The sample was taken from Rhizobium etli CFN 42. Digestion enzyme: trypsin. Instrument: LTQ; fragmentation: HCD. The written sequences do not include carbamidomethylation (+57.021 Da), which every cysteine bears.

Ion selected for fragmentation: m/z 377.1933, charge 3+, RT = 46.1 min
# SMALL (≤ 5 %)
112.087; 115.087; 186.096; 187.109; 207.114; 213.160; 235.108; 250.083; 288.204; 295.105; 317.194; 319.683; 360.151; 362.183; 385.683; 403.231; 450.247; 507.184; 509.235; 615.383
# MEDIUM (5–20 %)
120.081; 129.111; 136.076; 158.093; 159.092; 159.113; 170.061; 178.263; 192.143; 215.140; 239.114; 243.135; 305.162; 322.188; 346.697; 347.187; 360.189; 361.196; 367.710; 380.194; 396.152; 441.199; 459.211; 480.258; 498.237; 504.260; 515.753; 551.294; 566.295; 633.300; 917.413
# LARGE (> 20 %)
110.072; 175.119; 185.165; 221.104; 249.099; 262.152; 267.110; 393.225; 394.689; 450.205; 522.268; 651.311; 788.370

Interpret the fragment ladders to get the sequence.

The precursor sits at m/z 377.1933 with charge 3+, so the neutral mass is 1128.558 Da.

y series, C-terminal residue first, counted from water plus a proton (19.018):
y1 175.119: +156.101 = R
y2 322.188: +147.069 = F
y3 393.225: +71.037 = A
y4 522.268: +129.043 = E
y5 651.311: +129.043 = E
y6 788.370: +137.059 = H
y7 917.413: +129.043 = E
The whole peptide (MH+) lies 212.15 above the last y ion, matching a gap, perhaps L/I + V

What the steps support is [212.15 Da]EHEEAFR; they leave the rest open.

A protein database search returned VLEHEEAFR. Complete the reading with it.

- VL: calculated 212.152, observed 212.15
The whole peptide comes to 1128.556 Da, against 1128.558 measured.

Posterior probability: 99%
Peak assignments: 110.07 immonium H, 112.09 immonium R-NH3, 120.08 immonium F, 158.09 y1-NH3, 175.12 y1, 185.17 a2, 213.16 b2, 215.14 int LE-CO, 239.11 int EH-CO, 243.14 int LE, 249.10 int EH-H2O, 267.11 int EH, 305.16 y2-NH3, 322.19 y2, 362.18 int LEH-H2O, 380.19 int LEH, 385.68 y6-H2O++, 393.23 y3, 394.69 y6++, 396.15 int EHE, 450.21 y7-H2O++, 459.21 y7++, 504.26 y4-H2O, 509.24 int LEHE, 515.75 y8++, 522.27 y4, 633.30 y5-H2O, 651.31 y5, 788.37 y6, 917.41 y7